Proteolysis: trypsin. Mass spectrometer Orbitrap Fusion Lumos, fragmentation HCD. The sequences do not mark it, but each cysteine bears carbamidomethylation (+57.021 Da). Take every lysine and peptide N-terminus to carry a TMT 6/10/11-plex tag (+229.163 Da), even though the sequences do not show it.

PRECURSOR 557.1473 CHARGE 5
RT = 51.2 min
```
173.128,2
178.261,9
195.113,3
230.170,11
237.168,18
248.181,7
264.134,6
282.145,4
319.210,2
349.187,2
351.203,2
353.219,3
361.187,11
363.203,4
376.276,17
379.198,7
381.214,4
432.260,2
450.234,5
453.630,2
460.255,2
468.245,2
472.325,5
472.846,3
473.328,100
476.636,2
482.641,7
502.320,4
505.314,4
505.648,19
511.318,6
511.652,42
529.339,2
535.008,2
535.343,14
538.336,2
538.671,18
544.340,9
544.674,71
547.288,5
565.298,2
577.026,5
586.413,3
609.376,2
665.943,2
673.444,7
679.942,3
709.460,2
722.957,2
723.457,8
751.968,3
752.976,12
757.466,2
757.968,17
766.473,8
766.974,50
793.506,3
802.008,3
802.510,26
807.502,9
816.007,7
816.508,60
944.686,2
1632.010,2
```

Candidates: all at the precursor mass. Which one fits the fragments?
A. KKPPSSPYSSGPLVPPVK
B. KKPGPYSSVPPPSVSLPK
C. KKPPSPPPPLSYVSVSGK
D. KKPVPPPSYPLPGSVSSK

The answer is B, KKPGPYSSVPPPSVSLPK.

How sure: very strong
Annotation:
int(PP)	195.113
intact tag	230.170
y2^2+	237.168
int(PPS-H2O)	264.134
int(PPS)	282.145
y1	376.276
int(PPPS)	379.198
int(SVPP)	381.214
b6^3+	453.630
int(PPSVS)	468.245
b2^2+	472.846
y2	473.328
b7^3+	482.641
b8^3+	511.652
b9^3+	544.674
int(PPPSVS)	565.298
b10^3+	577.026
y3	586.413
b11^3+	609.376
y4	673.444
b6^2+	679.942
b7^2+	723.457
b8-H2O^2+	757.968
b8^2+	766.974
b9-H2O^2+	807.502
b9^2+	816.508
b2	944.686
b9	1632.010